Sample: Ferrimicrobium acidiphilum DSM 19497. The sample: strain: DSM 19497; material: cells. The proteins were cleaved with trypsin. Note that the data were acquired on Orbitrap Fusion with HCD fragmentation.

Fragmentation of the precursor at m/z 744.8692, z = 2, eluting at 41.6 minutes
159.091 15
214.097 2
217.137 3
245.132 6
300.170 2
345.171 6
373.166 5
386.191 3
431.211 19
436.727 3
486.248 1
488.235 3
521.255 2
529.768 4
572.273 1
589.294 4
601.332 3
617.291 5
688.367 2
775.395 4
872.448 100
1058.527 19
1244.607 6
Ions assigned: 601.33 (y5), 688.37 (y6 +S), 775.40 (y7 +S), 872.45 (y8 +P), 436.73 (y8++), 1058.53 (y9 +W), 529.77 (y9++), 1244.61 (y10 +W), 245.13 (b2 +ML), 431.21 (b3 +W), 617.29 (b4 +W), 521.26 (y9-NH3++), 217.14 (a2), 589.29 (a4), 300.17 (int(LW)), 345.17 (int(WW-CO)), 373.17 (int(WW)), 486.25 (int(LWW)), 159.09 (W immonium)
Candidate: MLWWPSSPSLER
P(correct): 0.99
Could also be: none
Modifications: none
Chemical formula: C69H101N17O18S
Precursor error: +0.5 ppm
Intensity explained: 96%
Cleavages seen: 6 of 11
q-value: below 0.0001
From protein: Demethylrebeccamycin-D-glucose O-methyltransferase (rebM, A0A0D8FR46)
Protein positions: 139-150
Observed mass: 1487.724 Da
Order not fixed by the main ion series: M1-L2, P8-R12